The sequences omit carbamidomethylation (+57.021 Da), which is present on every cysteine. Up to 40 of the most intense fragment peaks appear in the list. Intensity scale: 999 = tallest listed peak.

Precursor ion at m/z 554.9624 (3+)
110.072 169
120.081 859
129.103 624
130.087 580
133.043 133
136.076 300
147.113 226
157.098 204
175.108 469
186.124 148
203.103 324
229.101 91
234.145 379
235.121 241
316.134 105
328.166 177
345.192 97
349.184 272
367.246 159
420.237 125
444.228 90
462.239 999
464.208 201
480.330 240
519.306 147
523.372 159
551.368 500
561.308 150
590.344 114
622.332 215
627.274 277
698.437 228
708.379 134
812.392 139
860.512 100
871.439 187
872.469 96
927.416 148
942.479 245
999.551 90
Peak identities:
m/z 147.113: y1
m/z 234.145: y2
m/z 462.239: y4
m/z 561.308: y5
m/z 708.379: y6
m/z 871.439: y7
m/z 942.479: y8
m/z 203.103: b2
m/z 622.332: b6
m/z 129.103: y1-H2O
m/z 130.087: y1-NH3
m/z 444.228: y4-H2O
m/z 175.108: a2
m/z 186.124: internal-GK
m/z 229.101: internal-PM
m/z 235.121: internal-PH
m/z 316.134: internal-PMS
m/z 420.237: internal-GKPH
m/z 110.072: immonium H
m/z 120.081: immonium F
m/z 136.076: immonium Y
Best hit: TTGKPHVAYFVPMSK (confidence 99%)
PTMs: none; Formula: C77H119N19O20S; Error: +3.3 ppm; Organism: Homo sapiens; Observed mass: 1661.865 Da; Stretches of unproven order: G3-H6, P12-M13

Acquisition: The sample was sourced from Homo sapiens. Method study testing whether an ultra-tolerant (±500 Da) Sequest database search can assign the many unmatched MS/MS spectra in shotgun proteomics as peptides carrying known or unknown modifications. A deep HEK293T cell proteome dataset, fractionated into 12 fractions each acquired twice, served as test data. The sample: strain: HEK293T; material: cells; method: Q Exactive, data-dependent MS/MS. MS2 fragmentation method: HCD.